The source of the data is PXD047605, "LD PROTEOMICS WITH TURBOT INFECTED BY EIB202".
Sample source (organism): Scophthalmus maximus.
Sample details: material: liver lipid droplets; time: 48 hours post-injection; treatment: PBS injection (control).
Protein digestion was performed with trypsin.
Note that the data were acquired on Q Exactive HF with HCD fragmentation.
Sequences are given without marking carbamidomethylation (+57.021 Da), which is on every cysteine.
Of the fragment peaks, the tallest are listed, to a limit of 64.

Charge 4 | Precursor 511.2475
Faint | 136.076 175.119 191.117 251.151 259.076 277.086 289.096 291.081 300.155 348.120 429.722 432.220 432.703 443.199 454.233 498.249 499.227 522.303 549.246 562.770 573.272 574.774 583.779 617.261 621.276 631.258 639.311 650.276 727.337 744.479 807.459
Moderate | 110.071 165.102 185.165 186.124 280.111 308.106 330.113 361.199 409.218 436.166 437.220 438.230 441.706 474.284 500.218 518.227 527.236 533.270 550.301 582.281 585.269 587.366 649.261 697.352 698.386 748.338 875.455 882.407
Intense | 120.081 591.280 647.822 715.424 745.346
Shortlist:
1. EM(+15.99)ALGMVIGELHPDDRDK [confident]
Chemical formula: C85H140N24O30S2
Mass error: +0.0 ppm
Explained intensity: 51%
Backbone bonds with an ion: 11 of 17
Order not shown by the fragments: E1-M2, L4-G5, P13-D14, D15-K18
Peak annotations: y4 = 533.270, y6 +PD = 745.346, y7 +H = 882.407, y7^2+ = 441.706, y8^2+ +L = 498.249, y9^2+ +E = 562.770, y10^2+ +G = 591.280, y11^2+ +I = 647.822, y11^3+ = 432.220, y12^2+ +V = 697.352, b2 +EM(+15.99) = 277.086, b3 +A = 348.120, b5 +LG = 518.227, b6 +M = 649.261, b7 +V = 748.338, y6-H2O = 727.337, y7-H2O^2+ = 432.703, y10-H2O^2+ = 582.281, y11-NH3^2+ = 639.311, b2-H2O = 259.076, b3-H2O = 330.113, b4-H2O = 443.199, b5-H2O = 500.218, b6-CH4SO = 585.269, b6-H2O = 631.258, a6 = 621.276, int(LH) = 251.151, int(IGE) = 300.155, imm. H = 110.071